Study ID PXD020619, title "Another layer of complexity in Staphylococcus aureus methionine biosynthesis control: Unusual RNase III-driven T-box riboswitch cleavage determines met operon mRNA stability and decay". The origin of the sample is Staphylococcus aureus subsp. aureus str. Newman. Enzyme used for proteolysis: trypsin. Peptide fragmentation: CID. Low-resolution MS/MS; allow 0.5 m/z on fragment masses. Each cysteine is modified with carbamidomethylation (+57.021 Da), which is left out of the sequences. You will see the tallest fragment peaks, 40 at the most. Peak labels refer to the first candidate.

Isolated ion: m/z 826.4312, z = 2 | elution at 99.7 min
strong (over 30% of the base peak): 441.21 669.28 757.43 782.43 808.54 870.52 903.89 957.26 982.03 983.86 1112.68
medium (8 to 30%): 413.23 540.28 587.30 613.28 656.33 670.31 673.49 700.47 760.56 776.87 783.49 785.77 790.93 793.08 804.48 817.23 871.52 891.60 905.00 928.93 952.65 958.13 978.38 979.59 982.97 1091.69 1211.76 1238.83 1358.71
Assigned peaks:
587.30  y5
700.47  y6 +L
757.43  y7 +G
870.52  y8 +I
1112.68  y10 +EI
1211.76  y11 +V
441.21  b4
540.28  b5 +V
669.28  b6 +E
782.43  b7 +I
952.65  b9 +IG
413.23  a4
670.31  b6 isotope
783.49  b7 isotope
871.52  y8 isotope
Leading candidate: (+26)-VGEEVEIIGLHDTSK
Reliability: moderate